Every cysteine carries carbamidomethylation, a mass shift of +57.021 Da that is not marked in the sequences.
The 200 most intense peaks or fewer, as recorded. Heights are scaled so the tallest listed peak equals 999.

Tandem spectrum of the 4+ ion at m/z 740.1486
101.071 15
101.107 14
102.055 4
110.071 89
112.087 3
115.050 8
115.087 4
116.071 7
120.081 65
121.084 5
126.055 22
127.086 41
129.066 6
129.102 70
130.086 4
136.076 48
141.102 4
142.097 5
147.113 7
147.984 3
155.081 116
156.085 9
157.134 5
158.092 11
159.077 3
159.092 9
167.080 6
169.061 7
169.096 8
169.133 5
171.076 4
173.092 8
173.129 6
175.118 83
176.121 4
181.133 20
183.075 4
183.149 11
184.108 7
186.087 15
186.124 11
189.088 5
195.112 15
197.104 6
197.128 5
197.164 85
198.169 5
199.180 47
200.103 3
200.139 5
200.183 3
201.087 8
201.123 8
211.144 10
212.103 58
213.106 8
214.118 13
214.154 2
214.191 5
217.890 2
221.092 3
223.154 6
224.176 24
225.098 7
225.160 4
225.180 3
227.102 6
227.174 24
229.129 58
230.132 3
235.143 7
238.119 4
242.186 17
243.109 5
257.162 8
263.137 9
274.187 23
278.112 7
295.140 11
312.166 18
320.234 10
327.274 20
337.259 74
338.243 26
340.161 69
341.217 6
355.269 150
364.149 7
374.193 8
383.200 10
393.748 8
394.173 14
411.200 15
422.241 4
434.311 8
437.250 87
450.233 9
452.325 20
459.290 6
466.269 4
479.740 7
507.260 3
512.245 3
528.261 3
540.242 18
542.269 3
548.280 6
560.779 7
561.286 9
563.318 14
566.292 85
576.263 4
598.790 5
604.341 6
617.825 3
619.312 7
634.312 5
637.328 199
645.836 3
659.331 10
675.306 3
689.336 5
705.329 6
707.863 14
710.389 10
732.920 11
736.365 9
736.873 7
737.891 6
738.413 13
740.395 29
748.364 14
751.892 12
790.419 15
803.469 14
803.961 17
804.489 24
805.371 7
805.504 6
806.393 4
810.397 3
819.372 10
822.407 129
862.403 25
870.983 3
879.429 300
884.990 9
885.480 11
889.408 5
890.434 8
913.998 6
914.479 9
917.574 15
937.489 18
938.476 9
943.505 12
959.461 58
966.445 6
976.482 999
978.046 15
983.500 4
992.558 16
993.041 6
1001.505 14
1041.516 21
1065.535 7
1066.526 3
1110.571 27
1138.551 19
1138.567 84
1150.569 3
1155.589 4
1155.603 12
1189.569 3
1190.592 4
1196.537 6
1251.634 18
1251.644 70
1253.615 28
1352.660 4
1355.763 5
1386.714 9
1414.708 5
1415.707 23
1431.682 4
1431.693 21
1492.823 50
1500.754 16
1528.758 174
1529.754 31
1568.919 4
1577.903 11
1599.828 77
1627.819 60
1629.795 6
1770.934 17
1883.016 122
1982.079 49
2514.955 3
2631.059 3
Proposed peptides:
* KLIPPPSALFGFSHLYGGVPGGQAEYVR | confident, 99%
Mods: none
Chemical formula: C140H209N35O36
Theoretical neutral mass: 2956.5599 Da
Mass error: +1.8 ppm
Cleavages seen: 19 of 27
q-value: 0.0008
Observed mass: 2956.565 Da
Assigned peaks: 976.48 (y9), 879.43 (y8), 637.33 (y5), 355.27 (b3), 822.41 (y7), 1883.02 (b18), 155.08 (int PG), 110.07 (Imm-H), 437.25 (y3), 566.29 (y4), 175.12 (y1), 337.26 (b3-H2O), 340.16 (int PGGQ), 120.08 (Imm-F), 959.46 (y9-NH3), 212.10 (int PGG), 1492.82 (b14), 1982.08 (b19), 136.08 (Imm-Y), 199.18 (int LI-CO), 127.09 (int PG-CO), 1253.62 (y24(2+)), 338.24 (b3-NH3), 862.40 (y8-NH3), 224.18 (b2-H2O), 804.49 (b8), 227.17 (int LI), 274.19 (y2), 452.33 (b4), 327.27 (a3), 540.24 (int PGGQAE), 242.19 (b2), 101.07 (Imm-Q), 411.20 (int PGGQA), 917.57 (b9), 195.11 (int PP), 186.09 (int GQ), 101.11 (a1), 563.32 (int PPPSAL), 748.36 (y6-NH3), 214.12 (int GGV), 158.09 (y1-NH3), 183.15 (int IP-CO), 211.14 (int IP), 383.20 (y6(2+)), 450.23 (int PPPSA), 884.99 (b16(2+)), 263.14 (int YV), 156.09 (int PG isotope), 213.11 (int PGG isotope), 173.09 (int AE-CO), 393.75 (b8-H2O(2+)), 201.09 (int AE), 374.19 (y6-H2O(2+)), 257.16 (y2-NH3), 115.05 (int GG), 434.31 (b4-H2O), 364.15 (int AEY), 479.74 (y9-H2O(2+)), 278.11 (int YGG), 225.10 (int SH), 235.14 (int YV-CO), 548.28 (y4-H2O), 197.10 (int SH-CO), 459.29 (b9(2+)), 214.19 (a2), 243.11 (int GGQ), 197.13 (int VP), 121.08 (Imm-F isotope), 1355.76 (b13), 169.13 (b3-H2O(2+)), 102.06 (Imm-E), 176.12 (y1 isotope), 183.08 (int AE-H2O), 225.16 (b2-NH3), 1352.66 (y13), 112.09 (Imm-R-NH3), 159.08 (int SA), 200.10 (int QA), 225.18 (b2-H2O isotope), 200.18 (int LI-CO isotope), 221.09 (int YG)

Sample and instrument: Digestion: trypsin. Analysis was carried out on Q Exactive. Peaks come from MaxQuant's processed lists, in which most multiply charged fragments are given as 1+.